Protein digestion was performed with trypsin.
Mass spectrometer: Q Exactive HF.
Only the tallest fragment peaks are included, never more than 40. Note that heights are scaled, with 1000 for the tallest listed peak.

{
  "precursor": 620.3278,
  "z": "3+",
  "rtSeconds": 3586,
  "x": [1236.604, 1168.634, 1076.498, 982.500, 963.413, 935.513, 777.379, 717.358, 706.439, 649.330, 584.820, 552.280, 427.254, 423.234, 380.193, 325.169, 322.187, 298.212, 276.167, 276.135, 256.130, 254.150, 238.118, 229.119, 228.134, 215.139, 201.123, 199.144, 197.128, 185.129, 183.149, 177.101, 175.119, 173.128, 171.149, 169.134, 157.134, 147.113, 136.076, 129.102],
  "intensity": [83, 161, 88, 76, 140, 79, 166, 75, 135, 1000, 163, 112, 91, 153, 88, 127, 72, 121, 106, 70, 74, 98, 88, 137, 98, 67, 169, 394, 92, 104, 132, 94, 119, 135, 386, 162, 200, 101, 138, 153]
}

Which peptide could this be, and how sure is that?
VVVEPVGPTGFQPETFR (0.99)

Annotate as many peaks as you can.
y5 = 649.330; b2 = 199.144; a2 = 171.149; internal-VE-CO = 201.123; internal-PV-CO = 169.134; y3 = 423.234; internal-VE = 229.119; y5(2+) = 325.169; b3 = 298.212; y1 = 175.119; y4 = 552.280; internal-PVG = 254.150; internal-PV = 197.128; b4 = 427.254; y6-H2O(2+) = 380.193; internal-GPT-H2O = 238.118; y11 = 1236.604; b10 = 935.513; internal-GPT = 256.130; y2 = 322.187; internal-FQ = 276.135

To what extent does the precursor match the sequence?
Calc. m/z 620.3281, error -0.5 ppm.

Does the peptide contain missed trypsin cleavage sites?
No, none.